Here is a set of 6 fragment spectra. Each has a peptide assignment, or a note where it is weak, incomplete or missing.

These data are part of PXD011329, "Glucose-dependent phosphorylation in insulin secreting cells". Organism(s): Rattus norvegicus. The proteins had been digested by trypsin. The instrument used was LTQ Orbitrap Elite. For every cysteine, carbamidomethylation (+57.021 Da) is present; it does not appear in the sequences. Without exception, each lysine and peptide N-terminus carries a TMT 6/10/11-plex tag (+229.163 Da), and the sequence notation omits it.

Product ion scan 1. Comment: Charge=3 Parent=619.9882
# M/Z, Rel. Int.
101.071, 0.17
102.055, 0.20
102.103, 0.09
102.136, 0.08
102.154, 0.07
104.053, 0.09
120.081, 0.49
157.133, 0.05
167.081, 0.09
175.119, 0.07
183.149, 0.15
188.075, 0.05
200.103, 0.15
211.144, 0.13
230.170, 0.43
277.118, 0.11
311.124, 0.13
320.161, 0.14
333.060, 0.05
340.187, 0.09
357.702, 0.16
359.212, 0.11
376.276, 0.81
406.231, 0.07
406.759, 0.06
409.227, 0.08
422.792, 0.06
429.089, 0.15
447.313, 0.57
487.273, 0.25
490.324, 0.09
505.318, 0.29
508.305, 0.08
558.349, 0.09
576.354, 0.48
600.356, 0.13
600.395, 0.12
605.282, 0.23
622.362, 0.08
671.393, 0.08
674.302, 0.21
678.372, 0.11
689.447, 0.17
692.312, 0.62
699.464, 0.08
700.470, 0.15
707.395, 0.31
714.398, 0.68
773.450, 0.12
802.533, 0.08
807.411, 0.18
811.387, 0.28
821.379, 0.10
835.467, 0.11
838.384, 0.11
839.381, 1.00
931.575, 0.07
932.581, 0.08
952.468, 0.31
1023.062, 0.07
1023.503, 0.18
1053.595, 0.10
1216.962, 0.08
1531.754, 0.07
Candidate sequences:
1. EMDSFLAQMEAK (confidence 0.99)
Neutral mass: 1856.943 Da
Identified fragments: immonium Q (101.071); immonium E (102.055); immonium M (104.053); immonium F (120.081); int AQ (200.103); whole tag (230.170); b1 (359.212); y1 (376.276); y5-H2O²⁺ (409.227); y2 (447.313); y3-H2O (558.349); y3 (576.354); b3 (605.282); b4-H2O (674.302); b4 (692.312); y4 (707.395); a5 (811.387); b5-H2O (821.379); y5 (835.467); b5 (839.381); b6 (952.468); b7 (1023.503)

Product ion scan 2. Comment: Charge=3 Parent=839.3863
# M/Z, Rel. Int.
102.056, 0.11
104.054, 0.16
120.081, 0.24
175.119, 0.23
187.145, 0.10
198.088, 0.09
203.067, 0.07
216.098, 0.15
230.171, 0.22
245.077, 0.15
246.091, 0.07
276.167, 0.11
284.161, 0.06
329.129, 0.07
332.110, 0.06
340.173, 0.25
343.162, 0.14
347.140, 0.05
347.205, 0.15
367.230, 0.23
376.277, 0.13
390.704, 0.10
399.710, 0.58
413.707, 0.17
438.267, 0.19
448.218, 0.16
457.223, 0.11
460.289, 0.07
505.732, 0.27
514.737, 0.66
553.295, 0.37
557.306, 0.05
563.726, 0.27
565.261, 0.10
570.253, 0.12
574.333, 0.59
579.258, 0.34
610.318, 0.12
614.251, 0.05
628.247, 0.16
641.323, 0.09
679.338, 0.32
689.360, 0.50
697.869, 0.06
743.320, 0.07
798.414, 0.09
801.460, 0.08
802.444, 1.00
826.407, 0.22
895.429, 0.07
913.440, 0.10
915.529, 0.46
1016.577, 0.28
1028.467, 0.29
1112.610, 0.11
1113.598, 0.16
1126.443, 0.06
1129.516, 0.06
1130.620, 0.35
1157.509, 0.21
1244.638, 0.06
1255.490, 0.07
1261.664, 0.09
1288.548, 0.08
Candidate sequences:
1. HADGS[+79.9663]FSDEMNTILDNLATR (confidence 0.99)
Neutral mass: 2515.137 Da
Identified fragments: immonium E (102.056); immonium M (104.054); immonium F (120.081); y1 (175.119); int NT-H2O (198.088); int SD (203.067); int NT (216.098); whole tag (230.171); int DE (245.077); int MN (246.091); y2 (276.167); int MNT-H2O (329.129); int SDE (332.110); b5-H3PO4²⁺ (340.173); int LDN (343.162); int MNT (347.140); y3 (347.205); b1 (367.230); b6-H3PO4²⁺ (413.707); b2 (438.267); b7-H3PO4²⁺ (457.223); y4 (460.289); b8-H3PO4²⁺ (514.737); b3 (553.295); y5-NH3 (557.306); b8²⁺ (563.726); y5 (574.333); b9-H3PO4²⁺ (579.258); b4 (610.318); b9²⁺ (628.247); b5-H3PO4 (679.338); y6 (689.360); y7 (802.444); b6-H3PO4 (826.407); b7-H3PO4 (913.440); y8 (915.529); y9 (1016.577); b8-H3PO4 (1028.467); y10-H2O (1112.610); y10-NH3 (1113.598); b8 (1126.443); y10 (1130.620); b9-H3PO4 (1157.509); y11-NH3 (1244.638); b9 (1255.490); y11 (1261.664); b10-H3PO4 (1288.548)

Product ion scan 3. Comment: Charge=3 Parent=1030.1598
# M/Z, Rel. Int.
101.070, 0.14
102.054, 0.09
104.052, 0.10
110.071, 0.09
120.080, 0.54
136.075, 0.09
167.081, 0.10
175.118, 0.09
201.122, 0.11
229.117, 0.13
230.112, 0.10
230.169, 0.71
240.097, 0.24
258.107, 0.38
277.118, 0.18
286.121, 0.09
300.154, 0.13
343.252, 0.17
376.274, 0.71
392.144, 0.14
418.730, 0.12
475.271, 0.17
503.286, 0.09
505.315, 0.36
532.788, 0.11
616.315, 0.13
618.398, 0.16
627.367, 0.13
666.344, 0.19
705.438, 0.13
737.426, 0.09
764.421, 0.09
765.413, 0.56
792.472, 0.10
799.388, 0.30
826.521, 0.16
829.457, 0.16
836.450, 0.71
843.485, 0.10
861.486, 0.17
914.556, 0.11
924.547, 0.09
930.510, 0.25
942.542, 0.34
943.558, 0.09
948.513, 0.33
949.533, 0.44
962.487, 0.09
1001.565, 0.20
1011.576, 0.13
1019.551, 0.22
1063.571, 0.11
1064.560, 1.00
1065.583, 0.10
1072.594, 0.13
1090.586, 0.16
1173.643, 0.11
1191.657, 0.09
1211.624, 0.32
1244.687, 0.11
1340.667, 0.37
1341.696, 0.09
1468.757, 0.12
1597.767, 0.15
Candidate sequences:
1. LCYVALDFEQEMATAASS[+79.9663]SSLEK (confidence 0.80)
2. LCYVALDFEQEMATAASSS[+79.9663]SLEK (confidence 0.10)
3. LCYVALDFEQEMATAAS[+79.9663]SSSLEK (confidence 0.05)
Neutral mass: 3087.458 Da
Identified fragments, assuming the first: immonium Q (101.070); immonium E (102.054); immonium M (104.052); immonium F (120.080); immonium Y (136.075); int SL (201.122); int LD (229.117); int AAS (230.112); whole tag (230.169); int EQ-H2O (240.097); int EQ (258.107); int FE (277.118); int ALD (300.154); b1 (343.252); y1 (376.274); int DFE (392.144); b2 (503.286); y2 (505.315); y3 (618.398); b3 (666.344); b4 (765.413); b5 (836.450); y6-H3PO4 (861.486); y7-H3PO4 (948.513); b6 (949.533); y8-H3PO4 (1019.551); b7 (1064.560); y9-H3PO4 (1090.586); b8 (1211.624); b9 (1340.667); b11 (1597.767)

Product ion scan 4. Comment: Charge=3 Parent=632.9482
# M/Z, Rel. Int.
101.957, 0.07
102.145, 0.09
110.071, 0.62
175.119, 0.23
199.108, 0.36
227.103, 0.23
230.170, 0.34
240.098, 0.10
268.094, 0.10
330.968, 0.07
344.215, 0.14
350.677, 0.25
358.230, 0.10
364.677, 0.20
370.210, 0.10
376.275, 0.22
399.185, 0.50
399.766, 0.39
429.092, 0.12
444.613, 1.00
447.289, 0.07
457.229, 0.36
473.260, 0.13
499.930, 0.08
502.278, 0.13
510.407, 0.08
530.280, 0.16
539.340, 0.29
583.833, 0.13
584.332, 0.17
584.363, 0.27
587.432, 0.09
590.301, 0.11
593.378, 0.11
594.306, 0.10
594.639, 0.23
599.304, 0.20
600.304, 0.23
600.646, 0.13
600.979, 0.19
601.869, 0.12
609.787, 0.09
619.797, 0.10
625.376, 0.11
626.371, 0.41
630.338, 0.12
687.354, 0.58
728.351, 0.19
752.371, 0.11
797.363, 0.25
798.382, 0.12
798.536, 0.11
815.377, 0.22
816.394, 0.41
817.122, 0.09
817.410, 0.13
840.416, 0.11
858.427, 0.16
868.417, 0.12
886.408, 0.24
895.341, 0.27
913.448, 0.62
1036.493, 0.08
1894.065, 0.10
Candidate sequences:
1. NEGS[+79.9663]ESAPEGQAQQR (confidence 0.99)
Neutral mass: 1895.823 Da
Identified fragments: y1 (175.119); whole tag (230.170); b1 (344.215); y8²⁺ (457.229); b2 (473.260); y4 (502.278); b3 (530.280); b4-H3PO4 (599.304); y5 (630.338); y6 (687.354); b5-H3PO4 (728.351); y7-H2O (798.382); b6-H3PO4 (815.377); y7 (816.394); b7-H3PO4 (886.408); b6-H2O (895.341); y8 (913.448)

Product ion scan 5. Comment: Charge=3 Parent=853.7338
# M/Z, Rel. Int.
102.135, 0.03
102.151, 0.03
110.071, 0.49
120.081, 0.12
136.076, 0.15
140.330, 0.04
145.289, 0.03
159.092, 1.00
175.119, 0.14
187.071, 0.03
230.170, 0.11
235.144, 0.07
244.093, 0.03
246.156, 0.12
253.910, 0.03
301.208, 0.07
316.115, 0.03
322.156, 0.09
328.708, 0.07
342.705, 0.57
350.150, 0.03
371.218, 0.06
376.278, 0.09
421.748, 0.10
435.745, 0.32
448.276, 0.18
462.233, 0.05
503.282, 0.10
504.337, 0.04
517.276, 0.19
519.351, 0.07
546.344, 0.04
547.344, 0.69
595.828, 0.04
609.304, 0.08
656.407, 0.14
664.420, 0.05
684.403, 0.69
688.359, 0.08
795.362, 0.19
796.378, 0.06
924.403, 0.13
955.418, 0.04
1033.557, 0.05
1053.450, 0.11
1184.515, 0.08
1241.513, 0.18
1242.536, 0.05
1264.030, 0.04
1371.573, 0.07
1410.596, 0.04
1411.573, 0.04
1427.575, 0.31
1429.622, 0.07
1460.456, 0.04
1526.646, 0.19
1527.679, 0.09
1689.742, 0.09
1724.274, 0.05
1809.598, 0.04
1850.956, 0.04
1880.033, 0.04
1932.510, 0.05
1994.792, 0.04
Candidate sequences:
1. AFVHWYVGEGMEEGEFSEAR (confidence 0.99)
Neutral mass: 2558.180 Da
Identified fragments: immonium H (110.071); immonium F (120.081); immonium Y (136.076); immonium W (159.092); y1 (175.119); int GE (187.071); whole tag (230.170); int GEG (244.093); y2 (246.156); b1 (301.208); int EEG (316.115); int WY-CO (322.156); b4²⁺ (342.705); int WY (350.150); b5²⁺ (435.745); b2 (448.276); y4 (462.233); b6²⁺ (517.276); a3 (519.351); b3 (547.344); y5 (609.304); a4 (656.407); b4 (684.403); b10²⁺ (688.359); y7 (795.362); y8 (924.403); b6 (1033.557); y9 (1053.450); y11 (1241.513); y13 (1427.575); y14 (1526.646)

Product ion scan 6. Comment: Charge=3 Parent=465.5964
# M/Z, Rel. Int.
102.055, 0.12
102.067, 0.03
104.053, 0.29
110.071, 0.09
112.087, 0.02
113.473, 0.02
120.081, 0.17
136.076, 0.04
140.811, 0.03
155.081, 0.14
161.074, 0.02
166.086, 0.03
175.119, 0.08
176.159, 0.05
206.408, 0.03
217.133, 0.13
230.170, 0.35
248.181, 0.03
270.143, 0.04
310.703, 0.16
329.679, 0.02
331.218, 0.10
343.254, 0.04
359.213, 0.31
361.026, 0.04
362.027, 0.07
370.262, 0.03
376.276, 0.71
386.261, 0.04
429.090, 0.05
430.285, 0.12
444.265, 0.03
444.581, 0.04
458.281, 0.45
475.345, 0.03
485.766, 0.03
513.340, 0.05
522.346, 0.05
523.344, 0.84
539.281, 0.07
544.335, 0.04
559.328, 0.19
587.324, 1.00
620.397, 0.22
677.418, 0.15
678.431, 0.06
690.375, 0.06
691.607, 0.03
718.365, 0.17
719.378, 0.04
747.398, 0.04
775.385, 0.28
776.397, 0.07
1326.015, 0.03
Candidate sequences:
1. EVEMGPFK (confidence 0.99)
Neutral mass: 1393.767 Da
Identified fragments: immonium E (102.055); immonium M (104.053); immonium F (120.081); int GP (155.081); whole tag (230.170); y3²⁺ (310.703); a1 (331.218); b1 (359.213); y1 (376.276); a2 (430.285); b2 (458.281); y2 (523.344); a3 (559.328); b3 (587.324); y3 (620.397); y4 (677.418); b4 (718.365); b5 (775.385)